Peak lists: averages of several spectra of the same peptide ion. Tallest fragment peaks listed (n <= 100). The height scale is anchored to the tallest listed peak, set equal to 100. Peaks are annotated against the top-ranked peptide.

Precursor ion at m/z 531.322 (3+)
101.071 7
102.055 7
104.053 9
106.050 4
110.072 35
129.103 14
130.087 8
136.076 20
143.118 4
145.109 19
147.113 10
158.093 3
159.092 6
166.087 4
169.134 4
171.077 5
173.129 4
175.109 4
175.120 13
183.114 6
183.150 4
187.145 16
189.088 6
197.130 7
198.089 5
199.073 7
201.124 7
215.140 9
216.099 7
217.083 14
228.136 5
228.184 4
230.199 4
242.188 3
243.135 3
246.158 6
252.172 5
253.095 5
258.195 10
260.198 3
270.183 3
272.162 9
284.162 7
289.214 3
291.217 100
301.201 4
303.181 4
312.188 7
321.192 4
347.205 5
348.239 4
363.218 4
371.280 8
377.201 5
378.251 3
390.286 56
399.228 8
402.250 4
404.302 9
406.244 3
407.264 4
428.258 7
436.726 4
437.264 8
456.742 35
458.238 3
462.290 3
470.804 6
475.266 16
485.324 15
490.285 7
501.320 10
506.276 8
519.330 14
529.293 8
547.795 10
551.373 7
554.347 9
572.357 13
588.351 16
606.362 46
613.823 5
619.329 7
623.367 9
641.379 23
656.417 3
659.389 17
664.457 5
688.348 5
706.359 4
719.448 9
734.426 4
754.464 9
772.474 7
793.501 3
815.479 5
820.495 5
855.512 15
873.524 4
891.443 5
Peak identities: 291.217 is y1 +K(itraq4), 390.286 is y2 +V, 519.330 is y3 +E, 606.362 is y4 +S, 719.448 is y5 +L, 820.495 is y6 +T, 258.195 is b1 +(itraq4)-L, 371.280 is b2 +L, 485.324 is b3 +N, 572.357 is b4 +S, 659.389 is b5 +S, 772.474 is b6 +L, 873.524 is b7 +T, 501.320 is y3-18, 588.351 is y4-18, 554.347 is b4-18, 641.379 is b5-18, 754.464 is b6-18, 855.512 is b7-18, 230.199 is a1, 173.129 is internal-SL-28, 183.114 is internal-SL-18, 187.145 is internal-LT-28, 189.088 is internal-SE-28, 197.130 is internal-LT-18, 199.073 is internal-SE-18, 201.124 is internal-SL, 215.140 is internal-LT, 217.083 is internal-SE, 228.136 is internal-LN, 102.055 is Imm-E, 145.109 is cleaved tag
Ranked matches:
1) (itraq4)-LLNSSLTLSEVK(itraq4) (confidence 0.99)
Bonds covered: 11 of 11; Residues the ladder does not order: none

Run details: The sample comes from Plasmodium falciparum. Frag. method: HCD.